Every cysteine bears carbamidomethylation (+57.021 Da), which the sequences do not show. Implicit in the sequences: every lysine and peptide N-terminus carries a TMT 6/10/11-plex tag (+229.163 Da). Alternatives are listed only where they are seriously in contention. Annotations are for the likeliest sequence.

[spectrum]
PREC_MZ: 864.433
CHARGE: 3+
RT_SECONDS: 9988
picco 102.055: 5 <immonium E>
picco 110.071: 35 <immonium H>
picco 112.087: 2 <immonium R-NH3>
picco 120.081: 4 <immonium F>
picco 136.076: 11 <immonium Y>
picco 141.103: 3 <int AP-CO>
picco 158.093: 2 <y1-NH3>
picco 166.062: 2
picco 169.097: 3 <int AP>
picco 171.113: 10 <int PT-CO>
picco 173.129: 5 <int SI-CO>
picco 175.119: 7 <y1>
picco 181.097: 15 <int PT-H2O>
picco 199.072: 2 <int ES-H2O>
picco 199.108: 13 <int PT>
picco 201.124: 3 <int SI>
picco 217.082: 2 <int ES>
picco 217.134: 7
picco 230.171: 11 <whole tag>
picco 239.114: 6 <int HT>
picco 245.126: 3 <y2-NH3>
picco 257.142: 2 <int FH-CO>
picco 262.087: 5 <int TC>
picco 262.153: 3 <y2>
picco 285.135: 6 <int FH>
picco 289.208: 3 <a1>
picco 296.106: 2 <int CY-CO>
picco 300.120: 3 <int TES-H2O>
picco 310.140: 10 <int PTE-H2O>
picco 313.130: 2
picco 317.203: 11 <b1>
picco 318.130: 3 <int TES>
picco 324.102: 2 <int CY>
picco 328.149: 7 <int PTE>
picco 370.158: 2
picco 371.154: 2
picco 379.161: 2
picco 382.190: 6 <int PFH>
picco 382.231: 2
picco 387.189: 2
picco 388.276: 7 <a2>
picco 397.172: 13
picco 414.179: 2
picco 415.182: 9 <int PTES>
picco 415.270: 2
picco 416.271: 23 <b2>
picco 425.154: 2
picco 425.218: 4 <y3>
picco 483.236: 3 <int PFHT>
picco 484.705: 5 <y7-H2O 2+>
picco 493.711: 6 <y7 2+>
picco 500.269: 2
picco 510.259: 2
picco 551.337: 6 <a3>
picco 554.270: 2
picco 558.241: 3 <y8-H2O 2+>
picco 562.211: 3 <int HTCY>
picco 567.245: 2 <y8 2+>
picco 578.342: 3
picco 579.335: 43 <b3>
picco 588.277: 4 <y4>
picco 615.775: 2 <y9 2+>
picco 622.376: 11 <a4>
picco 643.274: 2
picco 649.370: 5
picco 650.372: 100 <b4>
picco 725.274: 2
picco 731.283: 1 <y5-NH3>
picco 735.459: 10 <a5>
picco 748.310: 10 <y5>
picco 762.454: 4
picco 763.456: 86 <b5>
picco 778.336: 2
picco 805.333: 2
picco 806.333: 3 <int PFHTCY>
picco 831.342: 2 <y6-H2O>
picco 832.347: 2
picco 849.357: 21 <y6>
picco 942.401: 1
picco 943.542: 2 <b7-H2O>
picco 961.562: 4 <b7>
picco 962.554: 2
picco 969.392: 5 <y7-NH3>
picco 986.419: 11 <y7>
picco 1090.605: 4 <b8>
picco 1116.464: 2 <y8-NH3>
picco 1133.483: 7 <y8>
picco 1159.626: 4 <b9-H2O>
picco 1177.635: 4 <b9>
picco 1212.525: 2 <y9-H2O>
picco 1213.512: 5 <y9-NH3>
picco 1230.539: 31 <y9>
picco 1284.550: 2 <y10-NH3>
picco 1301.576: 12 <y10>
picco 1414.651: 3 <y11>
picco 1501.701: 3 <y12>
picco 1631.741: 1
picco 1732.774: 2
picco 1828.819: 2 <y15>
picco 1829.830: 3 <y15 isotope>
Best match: SVYALPTESIAPFHTCYYSR
Estimated probability: 99%
Close rivals: none found
Monoisotopic mass: 2590.2729 Da
Backbone bonds with an ion: 18 of 19
Stretches of unproven order: P6-T7

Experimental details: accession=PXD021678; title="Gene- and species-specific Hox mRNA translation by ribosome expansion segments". The sample analysed here came from Mus musculus. The study asks how a stem-loop in the 5' UTR of mouse Hoxa9 mRNA recruits ribosomes through rRNA expansion segment ES9S. RNA-protein complexes were pulled down with 4xS1m-aptamer fusion RNAs (Hoxa9 elements P3 and P4 in C3H/10T1/2 cell lysate; Hoxa9 IRES180 and an unrelated viral IRES in E11.5 embryo lysate) against an aptamer-only control, and quantified by TMT 6plex. Conditions of this sample: strain: C3H/10T1/2; material: cell lysate; extract: 4xS1m aptamer RNA pulldown, RNase A eluate. Proteolysis: trypsin. Fragmentation: HCD; instrument: LTQ Orbitrap Elite.